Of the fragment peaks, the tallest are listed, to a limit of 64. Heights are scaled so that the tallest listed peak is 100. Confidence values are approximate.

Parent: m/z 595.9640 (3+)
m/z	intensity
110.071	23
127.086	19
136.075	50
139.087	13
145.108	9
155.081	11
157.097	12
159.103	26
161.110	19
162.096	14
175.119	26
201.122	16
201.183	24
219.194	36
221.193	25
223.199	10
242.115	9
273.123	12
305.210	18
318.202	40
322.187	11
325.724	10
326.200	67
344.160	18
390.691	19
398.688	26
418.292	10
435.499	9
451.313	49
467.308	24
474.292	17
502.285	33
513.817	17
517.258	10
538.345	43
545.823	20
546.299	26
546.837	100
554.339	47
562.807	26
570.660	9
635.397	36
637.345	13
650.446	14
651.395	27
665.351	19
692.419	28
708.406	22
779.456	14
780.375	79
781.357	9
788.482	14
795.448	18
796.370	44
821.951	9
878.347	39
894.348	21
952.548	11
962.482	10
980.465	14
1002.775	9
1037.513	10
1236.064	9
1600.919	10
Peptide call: (+304.21)-GS(+79.97)AYDLSGP(+15.99)SK(+304.21)
P(correct): 99%
Precursor error: -5.9 ppm; Intensity explained: 33%; Bonds covered: 6 of 10
Explained peaks:
136.08  Y immonium
305.21  whole tag
326.20  y3^2+
451.31  y1
502.29  b3-98
538.35  y2
651.40  y3
665.35  b4-98
708.41  y4
780.38  b5-98
795.45  y5
878.35  b5
980.47  b7-98
1037.51  b8-98

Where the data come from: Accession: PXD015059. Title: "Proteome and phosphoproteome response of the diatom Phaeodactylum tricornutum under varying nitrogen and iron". The analysed material came from Phaeodactylum tricornutum. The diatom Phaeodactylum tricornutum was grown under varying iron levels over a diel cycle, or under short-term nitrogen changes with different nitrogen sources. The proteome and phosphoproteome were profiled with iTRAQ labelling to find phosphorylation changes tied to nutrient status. For these measurements the instrument was LTQ Orbitrap Velos.